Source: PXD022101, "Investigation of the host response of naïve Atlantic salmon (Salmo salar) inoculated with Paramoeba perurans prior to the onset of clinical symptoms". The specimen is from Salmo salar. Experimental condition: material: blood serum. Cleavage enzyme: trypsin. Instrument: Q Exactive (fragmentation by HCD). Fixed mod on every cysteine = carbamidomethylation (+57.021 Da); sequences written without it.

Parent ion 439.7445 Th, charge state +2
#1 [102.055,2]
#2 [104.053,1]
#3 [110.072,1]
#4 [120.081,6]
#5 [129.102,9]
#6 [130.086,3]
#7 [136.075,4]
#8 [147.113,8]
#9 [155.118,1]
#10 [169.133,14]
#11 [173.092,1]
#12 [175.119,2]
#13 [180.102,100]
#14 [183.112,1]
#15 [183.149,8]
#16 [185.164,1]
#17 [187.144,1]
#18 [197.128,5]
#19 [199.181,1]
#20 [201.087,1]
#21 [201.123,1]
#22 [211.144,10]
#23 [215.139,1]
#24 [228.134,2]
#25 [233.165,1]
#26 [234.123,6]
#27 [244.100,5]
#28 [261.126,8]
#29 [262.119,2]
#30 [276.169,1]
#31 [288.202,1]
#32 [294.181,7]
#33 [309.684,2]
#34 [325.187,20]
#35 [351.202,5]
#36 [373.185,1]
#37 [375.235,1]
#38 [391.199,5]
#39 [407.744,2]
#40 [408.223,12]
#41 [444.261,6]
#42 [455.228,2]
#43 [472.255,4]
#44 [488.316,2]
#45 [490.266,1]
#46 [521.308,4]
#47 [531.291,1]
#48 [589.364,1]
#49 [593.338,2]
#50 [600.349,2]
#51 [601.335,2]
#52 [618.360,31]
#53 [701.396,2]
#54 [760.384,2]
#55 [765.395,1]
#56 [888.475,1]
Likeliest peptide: LM(ox)PLNFK
Confidence: near certain
Chemical formula: C41H67N9O10S; Matched intensity: 41%; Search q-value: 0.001; Order taken from the database: none
Interpreted peaks:
m/z 104.05: imm M
m/z 120.08: imm F
m/z 129.10: y1-H2O
m/z 130.09: y1-NH3
m/z 147.11: y1
m/z 197.13: b2-CH4SO
m/z 261.13: b2
m/z 276.17: y2-H2O
m/z 294.18: y2
m/z 309.68: y5^2+
m/z 325.19: int PLN
m/z 391.20: y3-NH3
m/z 407.74: precursor-CH4SO^2+
m/z 408.22: y3
m/z 472.26: int PLNF
m/z 521.31: y4
m/z 601.34: y5-NH3
m/z 618.36: y5
m/z 701.40: y6-CH4SO
m/z 765.40: y6